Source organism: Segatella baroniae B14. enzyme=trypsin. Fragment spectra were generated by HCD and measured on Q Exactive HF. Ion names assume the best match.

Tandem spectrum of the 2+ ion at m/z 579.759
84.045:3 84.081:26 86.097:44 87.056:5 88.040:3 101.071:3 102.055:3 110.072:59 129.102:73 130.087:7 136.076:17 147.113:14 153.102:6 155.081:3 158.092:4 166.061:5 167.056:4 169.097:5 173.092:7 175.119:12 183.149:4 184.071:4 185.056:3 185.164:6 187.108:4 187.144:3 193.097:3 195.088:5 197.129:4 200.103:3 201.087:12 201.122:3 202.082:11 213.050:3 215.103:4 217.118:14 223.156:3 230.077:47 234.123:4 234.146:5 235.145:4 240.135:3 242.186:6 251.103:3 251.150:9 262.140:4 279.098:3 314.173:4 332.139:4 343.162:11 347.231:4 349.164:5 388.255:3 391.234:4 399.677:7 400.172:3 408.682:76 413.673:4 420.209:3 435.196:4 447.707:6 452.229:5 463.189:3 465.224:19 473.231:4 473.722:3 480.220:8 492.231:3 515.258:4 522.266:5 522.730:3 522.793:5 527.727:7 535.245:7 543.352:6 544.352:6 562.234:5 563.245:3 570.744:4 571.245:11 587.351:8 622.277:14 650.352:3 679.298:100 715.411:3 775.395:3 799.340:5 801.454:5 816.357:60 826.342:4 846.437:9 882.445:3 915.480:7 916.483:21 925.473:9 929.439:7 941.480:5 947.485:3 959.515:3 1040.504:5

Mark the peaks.
86.10 (immonium L/I); 87.06 (a1); 88.04 (immonium D); 110.07 (immonium H); 158.09 (y1-NH3); 175.12 (y1); 195.09 (internal HG); 202.08 (a2); 213.05 (b2-NH3); 223.16 (internal IH-CO); 230.08 (b2); 251.15 (internal IH); 332.14 (y2-NH3); 343.16 (b3); 349.16 (y2); 399.68 (y6-H2O++); 400.17 (y6-NH3++); 408.68 (y6++); 452.23 (a4); 463.19 (b4-NH3); 465.22 (y7++); 480.22 (b4); 535.25 (y3); 571.25 (precursor-NH3++); 622.28 (y4); 679.30 (y5); 816.36 (y6); 929.44 (y7)

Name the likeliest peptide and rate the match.
NDIHGSWC(+71.04)R, 0.90